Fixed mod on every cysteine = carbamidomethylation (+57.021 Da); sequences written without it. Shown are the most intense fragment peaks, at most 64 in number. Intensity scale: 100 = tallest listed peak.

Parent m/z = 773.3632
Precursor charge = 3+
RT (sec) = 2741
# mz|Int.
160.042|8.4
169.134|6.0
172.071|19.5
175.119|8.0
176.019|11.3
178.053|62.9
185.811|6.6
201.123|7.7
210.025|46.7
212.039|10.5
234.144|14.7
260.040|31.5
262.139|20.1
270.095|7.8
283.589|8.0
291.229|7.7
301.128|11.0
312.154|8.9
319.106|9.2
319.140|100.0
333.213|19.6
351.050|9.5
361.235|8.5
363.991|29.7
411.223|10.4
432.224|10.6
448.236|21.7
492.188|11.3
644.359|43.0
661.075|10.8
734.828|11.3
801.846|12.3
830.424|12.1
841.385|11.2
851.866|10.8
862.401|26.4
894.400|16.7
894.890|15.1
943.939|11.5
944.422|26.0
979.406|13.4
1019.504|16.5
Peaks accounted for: {"y2 +SK": 234.144, "y3 +V": 333.213, "y4 +D": 448.236, "y6 +PV": 644.359, "y16^2": 894.400, "y17^2 +V": 943.939, "b2 +NG": 172.071, "b3 +F": 319.140, "b4 +L": 432.224, "y16-CH4SO^2": 862.401, "b3-H2O": 301.128, "internal PVD": 312.154, "internal PVDV": 411.223}
Rank 1: NGFLVADM[Oxidation]SSNFCSKPVDVSK [0.90]
Calculated monoisotopic mass: 2317.0719 Da | Explained intensity: 41% | Bonds covered: 8 of 20 | Order not fixed by the main ion series: N1-G2, A6-K15, P16-V17, S20-K21

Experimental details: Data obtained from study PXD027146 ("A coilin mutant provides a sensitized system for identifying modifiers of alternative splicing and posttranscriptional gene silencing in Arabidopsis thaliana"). Material from Arabidopsis thaliana was analysed. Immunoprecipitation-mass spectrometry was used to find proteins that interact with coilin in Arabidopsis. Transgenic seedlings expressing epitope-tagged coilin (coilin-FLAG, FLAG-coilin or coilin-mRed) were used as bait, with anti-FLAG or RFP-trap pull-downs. The peptides result from digestion with trypsin. Instrument = Q Exactive; fragmentation = HCD.